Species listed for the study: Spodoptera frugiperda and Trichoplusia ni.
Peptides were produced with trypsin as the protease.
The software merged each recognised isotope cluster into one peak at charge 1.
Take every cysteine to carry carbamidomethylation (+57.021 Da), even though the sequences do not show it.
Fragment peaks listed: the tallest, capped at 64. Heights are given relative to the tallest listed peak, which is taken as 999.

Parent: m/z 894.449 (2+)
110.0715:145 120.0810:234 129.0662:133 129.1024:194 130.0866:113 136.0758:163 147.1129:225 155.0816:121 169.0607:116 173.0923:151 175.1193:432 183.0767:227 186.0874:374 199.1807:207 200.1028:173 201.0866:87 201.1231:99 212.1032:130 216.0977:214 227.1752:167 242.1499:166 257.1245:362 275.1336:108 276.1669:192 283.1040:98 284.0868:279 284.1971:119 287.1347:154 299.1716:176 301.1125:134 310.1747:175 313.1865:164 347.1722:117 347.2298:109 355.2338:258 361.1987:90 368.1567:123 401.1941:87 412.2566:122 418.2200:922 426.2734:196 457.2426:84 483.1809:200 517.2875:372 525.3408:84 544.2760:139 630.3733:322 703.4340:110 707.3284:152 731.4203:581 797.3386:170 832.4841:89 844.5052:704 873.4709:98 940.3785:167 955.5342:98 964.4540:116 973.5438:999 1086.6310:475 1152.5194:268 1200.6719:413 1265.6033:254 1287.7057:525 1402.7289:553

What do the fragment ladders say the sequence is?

The precursor has m/z 894.449 and charge 2+, which gives a neutral mass of 1786.883 Da.

From a start of water plus a proton (19.018), the y ions read from the C-terminal end:
y1 175.1193: +156.1015 = R
y2 361.1987: +186.0794 = W
y3 418.2200: +57.0213 = G
y4 517.2875: +99.0675 = V
y5 630.3733: +113.0858 = L/I
y6 731.4203: +101.0470 = T
y7 844.5052: +113.0849 = L/I
y8 973.5438: +129.0386 = E
y9 1086.6310: +113.0872 = L/I
y10 1200.6719: +114.0409 = N
y11 1287.7057: +87.0338 = S
y12 1402.7289: +115.0232 = D
What is left from the last y ion to MH+: 385.16 = a gap that this step does not resolve

From these steps alone: [gap 385.16]DSNLELTLVGWR. Mass does not tell L from I, so L stands for either.

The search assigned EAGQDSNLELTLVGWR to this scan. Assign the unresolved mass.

385.16: EAGQ, 385.160 by calculation
Calculated mass 1786.885 Da; observed 1786.883 Da.

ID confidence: firm, 99%
Annotation:
* 129.0662 = int. AG
* 173.0923 = a2
* 175.1193 = y1
* 183.0767 = b2-H2O
* 186.0874 = int. GQ
* 201.0866 = b2
* 257.1245 = int. AGQ
* 301.1125 = int. GQD
* 361.1987 = y2
* 368.1567 = b4-H2O
* 401.1941 = y3-NH3
* 418.2200 = y3
* 483.1809 = b5-H2O
* 517.2875 = y4
* 630.3733 = y5
* 731.4203 = y6
* 797.3386 = b8-H2O
* 844.5052 = y7
* 955.5342 = y8-H2O
* 973.5438 = y8
* 1086.6310 = y9
* 1200.6719 = y10
* 1287.7057 = y11
* 1402.7289 = y12